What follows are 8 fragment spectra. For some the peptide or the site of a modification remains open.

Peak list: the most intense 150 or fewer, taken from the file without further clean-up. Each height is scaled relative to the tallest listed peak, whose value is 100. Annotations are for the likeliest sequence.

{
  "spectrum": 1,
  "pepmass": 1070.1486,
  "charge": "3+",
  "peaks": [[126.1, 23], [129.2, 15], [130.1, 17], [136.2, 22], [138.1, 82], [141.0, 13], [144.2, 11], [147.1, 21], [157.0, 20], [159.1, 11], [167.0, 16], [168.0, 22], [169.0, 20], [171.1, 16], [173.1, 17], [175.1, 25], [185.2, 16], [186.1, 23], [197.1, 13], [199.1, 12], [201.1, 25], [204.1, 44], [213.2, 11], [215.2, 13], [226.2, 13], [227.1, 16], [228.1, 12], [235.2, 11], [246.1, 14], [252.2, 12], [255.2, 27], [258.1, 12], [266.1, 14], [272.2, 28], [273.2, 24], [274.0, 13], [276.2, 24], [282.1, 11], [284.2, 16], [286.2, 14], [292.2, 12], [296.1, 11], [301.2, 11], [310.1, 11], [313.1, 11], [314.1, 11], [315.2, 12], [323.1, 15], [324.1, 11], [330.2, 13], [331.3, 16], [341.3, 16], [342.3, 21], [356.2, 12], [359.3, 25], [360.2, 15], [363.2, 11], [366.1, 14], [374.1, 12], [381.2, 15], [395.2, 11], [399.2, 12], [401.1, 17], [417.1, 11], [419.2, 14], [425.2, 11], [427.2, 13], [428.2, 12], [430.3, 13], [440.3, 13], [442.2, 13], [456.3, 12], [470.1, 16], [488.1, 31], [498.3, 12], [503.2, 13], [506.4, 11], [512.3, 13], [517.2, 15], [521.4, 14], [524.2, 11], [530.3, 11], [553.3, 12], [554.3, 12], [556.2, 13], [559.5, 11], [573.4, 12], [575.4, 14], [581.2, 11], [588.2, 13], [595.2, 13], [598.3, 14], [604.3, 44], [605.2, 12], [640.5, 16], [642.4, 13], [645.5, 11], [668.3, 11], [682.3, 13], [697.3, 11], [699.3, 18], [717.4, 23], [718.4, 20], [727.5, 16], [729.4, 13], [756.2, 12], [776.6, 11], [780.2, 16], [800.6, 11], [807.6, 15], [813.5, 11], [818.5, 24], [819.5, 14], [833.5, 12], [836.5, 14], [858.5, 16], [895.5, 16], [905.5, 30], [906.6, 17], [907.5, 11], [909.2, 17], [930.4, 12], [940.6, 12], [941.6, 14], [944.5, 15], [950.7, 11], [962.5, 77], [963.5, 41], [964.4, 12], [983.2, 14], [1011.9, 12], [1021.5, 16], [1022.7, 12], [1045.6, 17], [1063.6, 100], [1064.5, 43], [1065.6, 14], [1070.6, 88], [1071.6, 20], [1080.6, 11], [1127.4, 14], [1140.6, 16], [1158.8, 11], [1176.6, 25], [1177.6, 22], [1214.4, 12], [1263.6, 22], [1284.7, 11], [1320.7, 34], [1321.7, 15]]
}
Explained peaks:
175.1 → y1+
272.2 → y2+
359.3 → y3+
430.3 → y4+
604.3 → y6+
717.4 → y7+
818.5 → y8+
905.5 → y9+
962.5 → y10+
1063.6 → y11+
1176.6 → y12+
1263.6 → y13+
1320.7 → y14+
944.5 → y10-H2O+
419.2 → b4-H3PO4+
573.4 → b11-H3PO4++
374.1 → a3+
517.2 → y5+ or b4+
605.2 → y6+ isotope
819.5 → y8+ isotope
906.6 → y9+ isotope
963.5 → y10+ isotope
1064.5 → y11+ isotope
1177.6 → y12+ isotope
1321.7 → y14+ isotope
Shortlist:
#1 SS[Phospho]FDSSTAENHSLSGSLTGSLTGSTLSSASPR (very low, 30%)
#2 S[Phospho]SFDSSTAENHSLSGSLTGSLTGSTLSSASPR (very low, 20%)
#3 SSFDS[Phospho]STAENHSLSGSLTGSLTGSTLSSASPR (very low, 10%)
#4 SSFDSSTAENHSLSGS[Phospho]LTGSLTGSTLSSASPR (very low, 10%)
Too few site-determining ions to place the modification firmly.

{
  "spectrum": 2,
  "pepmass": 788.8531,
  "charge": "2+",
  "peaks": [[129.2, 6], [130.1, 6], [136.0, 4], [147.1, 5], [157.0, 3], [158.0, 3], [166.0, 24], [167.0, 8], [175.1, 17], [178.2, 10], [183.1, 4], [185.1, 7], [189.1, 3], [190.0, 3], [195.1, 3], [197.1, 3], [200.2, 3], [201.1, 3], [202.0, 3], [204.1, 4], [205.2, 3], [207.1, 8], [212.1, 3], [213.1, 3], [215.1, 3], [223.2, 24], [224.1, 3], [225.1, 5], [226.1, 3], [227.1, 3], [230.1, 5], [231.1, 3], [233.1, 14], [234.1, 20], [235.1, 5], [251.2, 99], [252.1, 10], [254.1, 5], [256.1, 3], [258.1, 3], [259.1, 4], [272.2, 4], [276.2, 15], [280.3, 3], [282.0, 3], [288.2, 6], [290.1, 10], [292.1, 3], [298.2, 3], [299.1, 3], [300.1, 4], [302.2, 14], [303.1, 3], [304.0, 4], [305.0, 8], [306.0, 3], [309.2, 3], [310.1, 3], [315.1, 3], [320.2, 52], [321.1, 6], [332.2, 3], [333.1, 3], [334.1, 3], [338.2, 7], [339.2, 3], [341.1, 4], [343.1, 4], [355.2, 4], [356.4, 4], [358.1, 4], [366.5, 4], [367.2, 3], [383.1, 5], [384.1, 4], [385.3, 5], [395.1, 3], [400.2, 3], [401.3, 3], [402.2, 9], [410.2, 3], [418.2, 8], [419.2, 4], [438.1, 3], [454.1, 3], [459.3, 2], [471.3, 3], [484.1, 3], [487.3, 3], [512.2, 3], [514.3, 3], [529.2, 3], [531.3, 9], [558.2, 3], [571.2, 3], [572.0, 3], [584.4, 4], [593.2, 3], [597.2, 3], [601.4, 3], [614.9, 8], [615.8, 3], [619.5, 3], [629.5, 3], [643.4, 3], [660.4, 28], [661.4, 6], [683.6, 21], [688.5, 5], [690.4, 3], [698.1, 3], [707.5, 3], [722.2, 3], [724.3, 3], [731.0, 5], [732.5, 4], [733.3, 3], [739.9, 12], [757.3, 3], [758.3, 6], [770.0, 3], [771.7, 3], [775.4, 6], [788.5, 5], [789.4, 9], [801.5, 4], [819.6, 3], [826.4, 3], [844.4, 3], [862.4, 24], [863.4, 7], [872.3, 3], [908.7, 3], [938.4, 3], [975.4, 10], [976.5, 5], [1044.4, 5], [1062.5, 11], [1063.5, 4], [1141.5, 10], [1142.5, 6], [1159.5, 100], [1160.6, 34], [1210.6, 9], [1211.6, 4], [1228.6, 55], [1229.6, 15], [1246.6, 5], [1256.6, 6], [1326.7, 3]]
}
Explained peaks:
175.1 → y1+
288.2 → y2+
402.2 → y3+
531.3 → y4+
660.4 → y5+
775.4 → y6+
862.4 → y7+
975.4 → y8+
1062.5 → y9+
1159.5 → y10+
251.2 → b2+
418.2 → b3+
385.3 → y3-NH3+
514.3 → y4-NH3+
758.3 → y6-NH3+
844.4 → y7-H2O+
1141.5 → y10-H2O+
1228.6 → y11-H3PO4+
683.6 → y12-H3PO4++
233.1 → b2-H2O+
234.1 → b2-NH3+
320.2 → b3-H3PO4+
400.2 → b3-H2O+
223.2 → a2+
487.3 → a4+
739.9 → precursor-H3PO4++
661.4 → y5+ isotope
863.4 → y7+ isotope
976.5 → y8+ isotope
1063.5 → y9+ isotope
1160.6 → y10+ isotope
1229.6 → y11-H3PO4+ isotope
Shortlist:
#1 LHS[Phospho]PSLSDEENLR (high, 98%)
Mods: phosphorylation on S3 | Mass error: -0.9 ppm | Bonds covered: 11 of 12 | Residues whose order the peaks leave open: L1-H2

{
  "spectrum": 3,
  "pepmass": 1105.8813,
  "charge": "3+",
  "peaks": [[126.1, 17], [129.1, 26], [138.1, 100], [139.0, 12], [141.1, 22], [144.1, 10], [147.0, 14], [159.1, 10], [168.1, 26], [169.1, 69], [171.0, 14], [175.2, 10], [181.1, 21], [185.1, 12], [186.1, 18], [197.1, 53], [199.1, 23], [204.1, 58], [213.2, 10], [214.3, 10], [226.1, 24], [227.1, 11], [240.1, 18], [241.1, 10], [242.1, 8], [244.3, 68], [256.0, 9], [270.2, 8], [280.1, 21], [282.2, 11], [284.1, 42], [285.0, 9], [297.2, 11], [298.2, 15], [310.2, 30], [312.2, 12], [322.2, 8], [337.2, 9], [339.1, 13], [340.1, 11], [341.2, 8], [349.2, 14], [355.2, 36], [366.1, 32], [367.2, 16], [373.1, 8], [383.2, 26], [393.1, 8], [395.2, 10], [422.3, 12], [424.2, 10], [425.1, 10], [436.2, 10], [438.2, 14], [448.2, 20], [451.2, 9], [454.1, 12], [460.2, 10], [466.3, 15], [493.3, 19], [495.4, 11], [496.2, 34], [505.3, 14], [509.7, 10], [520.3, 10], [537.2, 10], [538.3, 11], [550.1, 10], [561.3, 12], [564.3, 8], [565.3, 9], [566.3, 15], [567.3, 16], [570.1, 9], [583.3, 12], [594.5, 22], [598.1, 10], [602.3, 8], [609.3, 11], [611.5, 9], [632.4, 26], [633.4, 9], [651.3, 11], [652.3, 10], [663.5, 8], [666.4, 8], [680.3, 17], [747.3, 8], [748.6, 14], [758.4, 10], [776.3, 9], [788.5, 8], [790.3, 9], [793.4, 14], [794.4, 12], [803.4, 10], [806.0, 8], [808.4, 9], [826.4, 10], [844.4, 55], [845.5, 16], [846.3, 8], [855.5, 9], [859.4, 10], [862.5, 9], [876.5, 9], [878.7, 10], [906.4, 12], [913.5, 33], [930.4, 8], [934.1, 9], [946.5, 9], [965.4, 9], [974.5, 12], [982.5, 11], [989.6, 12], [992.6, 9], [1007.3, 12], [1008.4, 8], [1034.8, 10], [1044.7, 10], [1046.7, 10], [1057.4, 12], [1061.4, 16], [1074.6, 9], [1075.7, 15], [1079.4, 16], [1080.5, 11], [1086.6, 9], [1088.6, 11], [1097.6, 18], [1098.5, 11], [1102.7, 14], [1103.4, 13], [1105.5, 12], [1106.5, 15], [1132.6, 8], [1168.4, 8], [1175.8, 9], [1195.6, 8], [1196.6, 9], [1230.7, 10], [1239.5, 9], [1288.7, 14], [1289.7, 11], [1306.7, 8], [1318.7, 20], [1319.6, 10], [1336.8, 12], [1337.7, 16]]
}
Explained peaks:
147.0 → y1+
244.3 → y2+
373.1 → y3+
460.2 → y4+
561.3 → y5+
632.4 → y6+
747.3 → y7+
844.4 → y8+
1195.6 → y11+
284.1 → b3+
383.2 → b4+
496.2 → b5+
609.3 → b6+
974.5 → b9+
129.1 → y1-H2O+
226.1 → y2-H2O+
826.4 → y8-H2O+
913.5 → y9-H3PO4+
1097.6 → y11-H3PO4+
169.1 → b2-H2O+
159.1 → a2+
355.2 → y3-H2O+ or a4+
633.4 → y6+ isotope
845.5 → y8+ isotope
Shortlist:
#1 ADPVLLNNHSNLKPAPTVPAAPSS[Phospho]PDATSEPK (medium, 80%)
#2 ADPVLLNNHSNLKPAPTVPAAPS[Phospho]SPDATSEPK (very low, 15%)
Too few site-determining ions to place the modification firmly.

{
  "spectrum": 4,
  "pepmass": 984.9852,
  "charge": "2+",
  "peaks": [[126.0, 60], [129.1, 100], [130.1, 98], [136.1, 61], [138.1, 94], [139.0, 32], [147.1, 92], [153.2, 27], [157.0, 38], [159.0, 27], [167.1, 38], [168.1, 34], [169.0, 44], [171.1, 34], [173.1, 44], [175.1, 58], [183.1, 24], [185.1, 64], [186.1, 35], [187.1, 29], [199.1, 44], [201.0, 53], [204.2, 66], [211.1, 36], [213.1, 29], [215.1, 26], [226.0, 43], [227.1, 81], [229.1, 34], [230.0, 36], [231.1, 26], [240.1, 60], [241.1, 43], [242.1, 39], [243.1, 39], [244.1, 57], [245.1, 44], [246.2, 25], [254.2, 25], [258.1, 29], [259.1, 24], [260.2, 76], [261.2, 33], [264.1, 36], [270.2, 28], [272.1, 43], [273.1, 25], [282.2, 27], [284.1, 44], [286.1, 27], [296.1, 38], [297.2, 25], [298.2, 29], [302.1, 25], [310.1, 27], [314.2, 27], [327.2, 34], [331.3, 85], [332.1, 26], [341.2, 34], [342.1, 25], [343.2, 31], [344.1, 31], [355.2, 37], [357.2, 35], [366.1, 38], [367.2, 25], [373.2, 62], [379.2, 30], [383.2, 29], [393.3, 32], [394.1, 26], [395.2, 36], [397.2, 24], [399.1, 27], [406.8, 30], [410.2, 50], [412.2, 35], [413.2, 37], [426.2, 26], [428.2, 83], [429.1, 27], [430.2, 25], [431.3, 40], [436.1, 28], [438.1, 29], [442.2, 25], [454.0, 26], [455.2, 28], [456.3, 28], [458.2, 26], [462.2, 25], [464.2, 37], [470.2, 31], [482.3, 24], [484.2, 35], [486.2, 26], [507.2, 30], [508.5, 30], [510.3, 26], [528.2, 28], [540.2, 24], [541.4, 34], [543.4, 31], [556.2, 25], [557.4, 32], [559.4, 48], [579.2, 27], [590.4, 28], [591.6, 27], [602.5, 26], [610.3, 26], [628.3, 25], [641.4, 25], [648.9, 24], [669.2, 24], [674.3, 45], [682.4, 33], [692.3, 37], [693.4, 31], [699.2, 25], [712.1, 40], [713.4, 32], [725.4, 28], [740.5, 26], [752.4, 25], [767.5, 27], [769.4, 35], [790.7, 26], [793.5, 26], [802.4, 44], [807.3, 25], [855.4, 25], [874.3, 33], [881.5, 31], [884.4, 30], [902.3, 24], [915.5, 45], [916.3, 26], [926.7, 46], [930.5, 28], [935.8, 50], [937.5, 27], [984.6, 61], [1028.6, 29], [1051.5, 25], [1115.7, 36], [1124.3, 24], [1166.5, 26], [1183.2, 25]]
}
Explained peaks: no ion series assigned
Shortlist: unknown

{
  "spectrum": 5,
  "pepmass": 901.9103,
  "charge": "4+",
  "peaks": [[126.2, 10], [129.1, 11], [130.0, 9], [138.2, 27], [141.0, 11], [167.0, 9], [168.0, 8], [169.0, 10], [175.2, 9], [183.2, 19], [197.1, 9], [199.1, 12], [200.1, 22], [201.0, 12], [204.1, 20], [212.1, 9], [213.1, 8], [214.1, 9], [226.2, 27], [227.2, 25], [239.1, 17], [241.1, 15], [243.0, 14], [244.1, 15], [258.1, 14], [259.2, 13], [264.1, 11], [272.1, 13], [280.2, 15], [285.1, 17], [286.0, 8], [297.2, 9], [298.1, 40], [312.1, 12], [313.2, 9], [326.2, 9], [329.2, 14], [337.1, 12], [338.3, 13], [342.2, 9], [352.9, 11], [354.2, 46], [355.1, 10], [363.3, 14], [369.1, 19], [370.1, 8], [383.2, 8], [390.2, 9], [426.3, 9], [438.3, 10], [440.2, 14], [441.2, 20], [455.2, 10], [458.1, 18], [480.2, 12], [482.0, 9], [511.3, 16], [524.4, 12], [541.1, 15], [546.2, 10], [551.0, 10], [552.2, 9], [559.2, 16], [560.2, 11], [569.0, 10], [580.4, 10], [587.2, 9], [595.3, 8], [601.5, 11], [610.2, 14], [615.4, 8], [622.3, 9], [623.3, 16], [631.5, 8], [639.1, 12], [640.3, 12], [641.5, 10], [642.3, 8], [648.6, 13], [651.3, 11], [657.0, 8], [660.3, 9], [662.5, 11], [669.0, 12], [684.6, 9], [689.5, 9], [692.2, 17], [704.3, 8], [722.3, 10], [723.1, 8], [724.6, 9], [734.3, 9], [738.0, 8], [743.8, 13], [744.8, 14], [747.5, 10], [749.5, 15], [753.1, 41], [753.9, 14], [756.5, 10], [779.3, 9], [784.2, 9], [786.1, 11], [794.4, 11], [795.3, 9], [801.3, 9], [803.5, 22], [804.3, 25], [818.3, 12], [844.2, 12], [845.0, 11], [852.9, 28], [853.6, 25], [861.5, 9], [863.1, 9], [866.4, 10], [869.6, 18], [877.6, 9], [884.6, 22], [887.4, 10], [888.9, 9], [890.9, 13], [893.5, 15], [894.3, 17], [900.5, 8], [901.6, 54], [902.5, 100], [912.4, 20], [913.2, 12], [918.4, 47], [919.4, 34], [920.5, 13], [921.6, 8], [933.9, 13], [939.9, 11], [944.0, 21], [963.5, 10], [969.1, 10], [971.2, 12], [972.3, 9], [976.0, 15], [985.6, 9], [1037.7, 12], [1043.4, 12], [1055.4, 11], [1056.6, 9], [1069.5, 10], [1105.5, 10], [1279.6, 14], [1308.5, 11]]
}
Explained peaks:
390.2 → y3+
692.2 → y6+
918.4 → y8+
1055.4 → y9+
1279.6 → y11+
200.1 → b2+
329.2 → b3+
458.1 → b4+
559.2 → b5+
784.2 → b7+
912.4 → b8+
853.6 → b17-H3PO4++
893.5 → b17-H2O++
877.6 → precursor-H3PO4++++
919.4 → y8+ isotope
1056.6 → y9+ isotope
Shortlist:
#1 AQEETPQQPEAAAAVTT[Phospho]PVTPAGHSHPETNSNEK (low, 60%)
#2 AQEETPQQPEAAAAVT[Phospho]TPVTPAGHSHPETNSNEK (very low, 30%)
Too few site-determining ions to place the modification firmly.

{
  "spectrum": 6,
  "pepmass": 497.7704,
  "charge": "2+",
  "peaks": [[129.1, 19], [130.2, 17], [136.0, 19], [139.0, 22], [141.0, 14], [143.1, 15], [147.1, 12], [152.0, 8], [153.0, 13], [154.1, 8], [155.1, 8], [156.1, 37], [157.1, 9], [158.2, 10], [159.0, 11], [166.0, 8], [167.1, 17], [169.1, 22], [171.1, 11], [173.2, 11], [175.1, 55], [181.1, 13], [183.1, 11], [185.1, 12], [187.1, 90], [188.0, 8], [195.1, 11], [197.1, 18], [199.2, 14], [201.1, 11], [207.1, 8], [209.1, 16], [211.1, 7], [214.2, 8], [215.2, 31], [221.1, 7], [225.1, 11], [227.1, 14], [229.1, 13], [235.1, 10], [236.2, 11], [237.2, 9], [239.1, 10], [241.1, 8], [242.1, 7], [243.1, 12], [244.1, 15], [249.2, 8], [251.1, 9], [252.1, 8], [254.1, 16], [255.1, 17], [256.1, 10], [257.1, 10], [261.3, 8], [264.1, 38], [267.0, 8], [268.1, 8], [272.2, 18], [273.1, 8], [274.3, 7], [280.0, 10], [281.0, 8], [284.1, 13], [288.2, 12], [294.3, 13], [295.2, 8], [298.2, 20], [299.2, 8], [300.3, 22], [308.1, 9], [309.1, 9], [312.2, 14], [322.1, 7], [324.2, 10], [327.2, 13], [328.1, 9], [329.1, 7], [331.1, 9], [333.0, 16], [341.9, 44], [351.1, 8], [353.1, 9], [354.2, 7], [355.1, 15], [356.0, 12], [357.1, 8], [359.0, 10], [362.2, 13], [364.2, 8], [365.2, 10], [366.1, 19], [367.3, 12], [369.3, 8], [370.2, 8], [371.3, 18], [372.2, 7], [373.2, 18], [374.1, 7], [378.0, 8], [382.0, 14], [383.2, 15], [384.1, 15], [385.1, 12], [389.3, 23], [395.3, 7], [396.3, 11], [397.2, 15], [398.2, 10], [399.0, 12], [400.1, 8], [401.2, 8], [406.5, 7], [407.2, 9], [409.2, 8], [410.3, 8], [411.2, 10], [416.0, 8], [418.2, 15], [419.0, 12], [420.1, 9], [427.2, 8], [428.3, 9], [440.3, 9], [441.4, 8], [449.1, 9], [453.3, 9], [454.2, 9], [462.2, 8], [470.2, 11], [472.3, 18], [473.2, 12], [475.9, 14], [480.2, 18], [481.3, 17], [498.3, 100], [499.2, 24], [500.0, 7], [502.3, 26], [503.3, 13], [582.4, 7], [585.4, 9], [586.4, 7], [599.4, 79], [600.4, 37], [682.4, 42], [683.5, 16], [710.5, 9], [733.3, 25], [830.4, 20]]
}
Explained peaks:
175.1 → y1+
288.2 → y2+
389.3 → y3+
502.3 → y4+
599.4 → y5+
215.2 → b2+
582.4 → y5-NH3+
682.4 → y6-H3PO4+
341.9 → y6-H3PO4++
197.1 → b2-H2O+
298.2 → b3-H3PO4+
395.3 → b4-H3PO4+
187.1 → a2+
600.4 → y5+ isotope
683.5 → y6-H3PO4+ isotope
Shortlist:
#1 TLT[Phospho]PLTLR (high, 98%)
Mods: phosphorylation on T3 | Mass error: +0.3 ppm | Bonds covered: 6 of 7 | Residues whose order the peaks leave open: T1-L2

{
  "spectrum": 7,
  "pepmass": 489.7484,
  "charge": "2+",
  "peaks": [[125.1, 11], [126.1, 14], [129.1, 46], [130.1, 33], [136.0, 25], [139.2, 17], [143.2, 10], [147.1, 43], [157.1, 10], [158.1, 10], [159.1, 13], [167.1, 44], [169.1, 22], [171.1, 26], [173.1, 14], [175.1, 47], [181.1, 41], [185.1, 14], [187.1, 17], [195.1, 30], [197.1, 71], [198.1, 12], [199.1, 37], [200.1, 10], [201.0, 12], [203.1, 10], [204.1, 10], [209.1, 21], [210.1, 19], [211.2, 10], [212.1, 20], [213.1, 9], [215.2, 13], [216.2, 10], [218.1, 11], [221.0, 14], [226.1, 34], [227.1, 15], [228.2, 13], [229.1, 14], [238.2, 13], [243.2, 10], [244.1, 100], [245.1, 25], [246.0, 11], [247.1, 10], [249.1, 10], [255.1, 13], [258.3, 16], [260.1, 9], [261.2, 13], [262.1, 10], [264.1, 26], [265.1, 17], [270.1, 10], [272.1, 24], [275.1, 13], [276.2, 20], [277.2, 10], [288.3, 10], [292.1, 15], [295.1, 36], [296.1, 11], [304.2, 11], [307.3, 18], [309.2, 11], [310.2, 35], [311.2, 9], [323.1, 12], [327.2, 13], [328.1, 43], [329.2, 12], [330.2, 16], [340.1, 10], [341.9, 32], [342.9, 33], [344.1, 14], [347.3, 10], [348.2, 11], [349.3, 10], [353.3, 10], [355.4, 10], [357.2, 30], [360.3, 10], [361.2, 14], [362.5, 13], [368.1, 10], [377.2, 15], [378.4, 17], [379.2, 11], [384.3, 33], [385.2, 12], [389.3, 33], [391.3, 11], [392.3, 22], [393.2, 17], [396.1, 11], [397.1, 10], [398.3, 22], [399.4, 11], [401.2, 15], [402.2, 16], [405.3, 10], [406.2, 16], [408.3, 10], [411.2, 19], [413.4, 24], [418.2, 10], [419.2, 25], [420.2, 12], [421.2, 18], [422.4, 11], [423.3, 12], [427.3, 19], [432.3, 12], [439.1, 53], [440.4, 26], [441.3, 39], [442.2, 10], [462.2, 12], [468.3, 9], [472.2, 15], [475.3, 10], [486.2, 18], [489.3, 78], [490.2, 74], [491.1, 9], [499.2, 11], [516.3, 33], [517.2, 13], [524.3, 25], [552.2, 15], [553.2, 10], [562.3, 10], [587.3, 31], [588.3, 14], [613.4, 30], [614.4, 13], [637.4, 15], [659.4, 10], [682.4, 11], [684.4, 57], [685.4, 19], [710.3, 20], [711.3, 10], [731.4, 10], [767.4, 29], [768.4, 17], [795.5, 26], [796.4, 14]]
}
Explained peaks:
147.1 → y1+
244.1 → y2+
357.2 → y3+
587.3 → y5+
684.4 → y6+
342.9 → y6++
295.1 → b2+
129.1 → y1-H2O+
226.1 → y2-H2O+
767.4 → y7-H3PO4+
384.3 → y7-H3PO4++
197.1 → b2-H3PO4+
524.3 → b5-H3PO4+
637.4 → b6-H3PO4+
588.3 → y5+ isotope
685.4 → y6+ isotope
768.4 → y7-H3PO4+ isotope
Shortlist:
#1 IT[Phospho]PTELPK (high, 99%)
Mods: phosphorylation on T2 | Mass error: -1.2 ppm | Bonds covered: 5 of 7 | Residues whose order the peaks leave open: I1-T2, T4-E5

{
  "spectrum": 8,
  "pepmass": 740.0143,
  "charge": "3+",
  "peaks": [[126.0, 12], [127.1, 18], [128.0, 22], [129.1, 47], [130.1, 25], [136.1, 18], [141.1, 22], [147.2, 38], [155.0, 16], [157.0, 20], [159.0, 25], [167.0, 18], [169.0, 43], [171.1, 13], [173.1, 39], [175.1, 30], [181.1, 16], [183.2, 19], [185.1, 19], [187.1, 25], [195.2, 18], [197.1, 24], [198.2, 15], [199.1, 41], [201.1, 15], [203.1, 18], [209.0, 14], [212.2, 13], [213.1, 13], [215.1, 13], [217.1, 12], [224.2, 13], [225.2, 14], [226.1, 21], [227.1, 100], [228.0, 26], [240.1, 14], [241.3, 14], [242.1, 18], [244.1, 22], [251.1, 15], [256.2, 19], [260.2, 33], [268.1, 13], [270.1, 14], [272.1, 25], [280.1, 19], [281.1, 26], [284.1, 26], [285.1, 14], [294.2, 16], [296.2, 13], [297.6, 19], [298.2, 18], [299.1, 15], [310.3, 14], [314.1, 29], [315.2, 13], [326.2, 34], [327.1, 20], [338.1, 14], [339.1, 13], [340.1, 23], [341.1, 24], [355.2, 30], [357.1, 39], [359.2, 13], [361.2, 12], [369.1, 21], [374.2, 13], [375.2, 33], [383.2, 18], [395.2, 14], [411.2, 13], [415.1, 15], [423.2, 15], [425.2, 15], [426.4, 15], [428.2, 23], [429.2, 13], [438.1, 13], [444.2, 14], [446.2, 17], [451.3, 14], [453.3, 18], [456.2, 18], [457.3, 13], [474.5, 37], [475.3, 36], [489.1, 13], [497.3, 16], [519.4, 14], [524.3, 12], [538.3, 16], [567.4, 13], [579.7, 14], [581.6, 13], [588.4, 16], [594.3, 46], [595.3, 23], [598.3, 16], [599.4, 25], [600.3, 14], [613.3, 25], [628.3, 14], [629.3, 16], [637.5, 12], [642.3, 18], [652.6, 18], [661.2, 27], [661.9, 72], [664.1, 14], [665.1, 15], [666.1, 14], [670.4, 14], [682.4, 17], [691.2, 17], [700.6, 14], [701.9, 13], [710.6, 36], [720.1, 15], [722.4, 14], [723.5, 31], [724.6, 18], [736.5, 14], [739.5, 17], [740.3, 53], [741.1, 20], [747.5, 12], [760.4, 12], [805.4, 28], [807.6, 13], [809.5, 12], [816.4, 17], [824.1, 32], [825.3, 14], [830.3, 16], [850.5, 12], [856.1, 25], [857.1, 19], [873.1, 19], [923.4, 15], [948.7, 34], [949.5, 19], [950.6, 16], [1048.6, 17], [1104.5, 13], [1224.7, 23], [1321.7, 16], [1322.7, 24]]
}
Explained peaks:
147.2 → y1+
599.4 → y5+
1322.7 → y11+
661.9 → y11++
710.6 → y12++
873.1 → y15++
173.1 → b2+
375.2 → b4+
497.3 → b10++
720.1 → b14++
923.4 → b17++
129.1 → y1-H2O+
1224.7 → y11-H3PO4+
1321.7 → y12-H3PO4+
242.1 → b3-H2O+
357.1 → b4-H2O+
456.2 → b5-H2O+
260.2 → b3+ or y2+
824.1 → y15-H3PO4++ or y14++
Shortlist:
#1 GDSDVPEVPPSSDRT[Phospho]PEILK (medium, 75%)
#2 GDSDVPEVPPSS[Phospho]DRTPEILK (very low, 10%)
#3 GDSDVPEVPPS[Phospho]SDRTPEILK (very low, 10%)
Too few site-determining ions to place the modification firmly.

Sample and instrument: This sample is of Mus musculus origin. Mass spectrometer: Orbitrap Fusion Lumos. The fragment scans are low resolution (about ±0.5 m/z).